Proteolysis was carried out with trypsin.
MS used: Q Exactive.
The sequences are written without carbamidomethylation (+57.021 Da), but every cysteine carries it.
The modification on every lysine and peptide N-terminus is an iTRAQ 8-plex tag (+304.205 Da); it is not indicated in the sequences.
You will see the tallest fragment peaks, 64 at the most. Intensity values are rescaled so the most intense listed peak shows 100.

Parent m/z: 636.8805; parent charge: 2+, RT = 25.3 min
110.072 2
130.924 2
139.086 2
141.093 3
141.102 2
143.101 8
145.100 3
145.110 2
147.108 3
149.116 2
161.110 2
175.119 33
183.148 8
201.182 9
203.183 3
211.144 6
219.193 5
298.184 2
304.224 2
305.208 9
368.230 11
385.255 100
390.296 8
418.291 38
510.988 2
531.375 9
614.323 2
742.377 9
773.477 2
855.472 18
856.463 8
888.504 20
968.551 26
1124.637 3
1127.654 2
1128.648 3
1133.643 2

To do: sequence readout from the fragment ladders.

The precursor's neutral mass is 1271.746 Da, given m/z 636.8805 and charge 2+.

y ions in order from the C-terminus, measured from water plus a proton (19.018):
y1 175.119: +156.101 = R
y3 385.255: +210.136 = maybe L/I + P; order not shown
y5 614.323: +229.068 = maybe D + N; order not shown
y6 742.377: +128.054 = Q
y7 855.472: +113.095 = L/I
Difference between MH+ and the last y ion: 417.28 = L/I with the terminal +304.21

Series: b; read from: N-terminus; start: a proton (1.007):
b1 418.291: +417.284 = L/I with the terminal +304.21
b2 531.375: +113.084 = L/I
b4 773.477: +242.102 = maybe N + Q; order not shown
b5 888.504: +115.027 = D
What is left from the last b ion to MH+ less water: 366.24 = an open gap

Between the cleavages of b 773.477 and y 614.323, by the precursor mass: 114.04 = N

Result: LLQND[210.136]R, incomplete where a mass is shown. Mass does not tell L from I, so L stands for either.

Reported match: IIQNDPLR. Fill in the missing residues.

The gap of 210.136 is PL, calculated 210.137.
The peptide's calculated mass is 1271.750 Da.

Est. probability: 98%
Annotation: y1 175.119; internal PL-CO 183.148; internal PL 211.144; y3-NH3 368.230; y3 385.255; a1 390.296; b1 418.291; b2 531.375; y5 614.323; y6 742.377; b4 773.477; y7 855.472; b5 888.504; b6-NH3 968.551